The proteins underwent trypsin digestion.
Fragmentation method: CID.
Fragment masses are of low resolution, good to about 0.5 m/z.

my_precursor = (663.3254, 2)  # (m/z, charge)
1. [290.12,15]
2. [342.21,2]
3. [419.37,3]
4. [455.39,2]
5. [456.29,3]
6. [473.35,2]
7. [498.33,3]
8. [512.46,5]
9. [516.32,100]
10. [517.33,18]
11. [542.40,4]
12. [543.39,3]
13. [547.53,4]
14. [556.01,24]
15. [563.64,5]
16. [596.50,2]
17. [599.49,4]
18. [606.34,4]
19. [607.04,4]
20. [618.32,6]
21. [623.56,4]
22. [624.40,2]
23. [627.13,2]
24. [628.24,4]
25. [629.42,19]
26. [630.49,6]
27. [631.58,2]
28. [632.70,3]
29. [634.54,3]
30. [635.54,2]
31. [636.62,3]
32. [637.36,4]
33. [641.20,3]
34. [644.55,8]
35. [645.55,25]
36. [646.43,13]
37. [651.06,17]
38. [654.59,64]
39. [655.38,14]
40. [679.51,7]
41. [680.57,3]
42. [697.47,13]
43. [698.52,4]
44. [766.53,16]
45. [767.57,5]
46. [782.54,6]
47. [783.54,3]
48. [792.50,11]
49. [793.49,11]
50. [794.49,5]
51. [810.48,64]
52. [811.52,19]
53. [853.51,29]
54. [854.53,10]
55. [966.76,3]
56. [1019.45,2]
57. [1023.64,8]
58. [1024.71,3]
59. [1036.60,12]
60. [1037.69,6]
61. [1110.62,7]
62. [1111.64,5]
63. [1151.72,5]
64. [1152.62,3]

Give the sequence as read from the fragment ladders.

The precursor's neutral mass is 1324.636 Da, given m/z 663.3254 and charge 2+.

y series read C-terminus first; origin at water plus a proton (19.018):
y2 290.12: +271.10 = maybe D + R; order not shown
y3 419.37: +129.25 = E
y4 516.32: +96.95 = P
y5 629.42: +113.10 = L/I
y6 766.53: +137.11 = H
y7 853.51: +86.98 = S
y9 1023.64: +170.13 = maybe A + V, or G + L/I; order not shown
y10 1110.62: +86.98 = S
What is left from the last y ion to MH+: 215.02 = maybe K/Q + S, or N + T; order not shown

Reading from the N-terminal end, the b series starts at a proton (1.007):
b 473.35: +472.34 = an unread stretch
b 697.47: +224.12 = maybe H + S; order not shown
b 810.48: +113.01 = L/I
b 1036.60: +226.12 = maybe E + P, or L/I + L/I; order not shown
b 1151.72: +115.12 = D
Interval from the last b ion to the full peptide (MH+ less H2O): 155.91 = R

Sequence with mass gaps: (215.02 Da)S(170.13 Da)SHLPEDR. Any L could be I.

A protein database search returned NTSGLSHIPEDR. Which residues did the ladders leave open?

215.02: NT, 215.091 by calculation
170.13: GL, 170.106 by calculation
Total: 1324.637 Da calculated, 1324.636 Da from the precursor.

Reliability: confident, 99%
Peak annotations: y4 = 516.32 | precursor-H2O²⁺ = 654.59 | b8 = 810.48 | y7 = 853.51 | y10²⁺ = 556.01 | b8 13C = 811.52 | y5 = 629.42 | y4 13C = 517.33 | y6 = 766.53 | y2 = 290.12 | b7 = 697.47 | b10 = 1036.60 | b8-NH3 = 793.49 | b8-H2O = 792.50 | y7 13C = 854.53 | y9 = 1023.64 | y10 = 1110.62 | b10 13C = 1037.69 | y5 13C = 630.49 | a8 = 782.54 | y10 13C = 1111.64 | y6 13C = 767.57 | b11 = 1151.72 | y9²⁺ = 512.46 | b8-NH3 13C = 794.49 | y11²⁺ = 606.34 | b6-H2O = 542.40 | b7 13C = 698.52 | y9 13C = 1024.71 | b11 13C = 1152.62 | y4-H2O = 498.33 | y3 = 419.37 | b5-NH3 = 456.29 | b5 = 473.35 | b4-H2O = 342.21 | b5-H2O = 455.39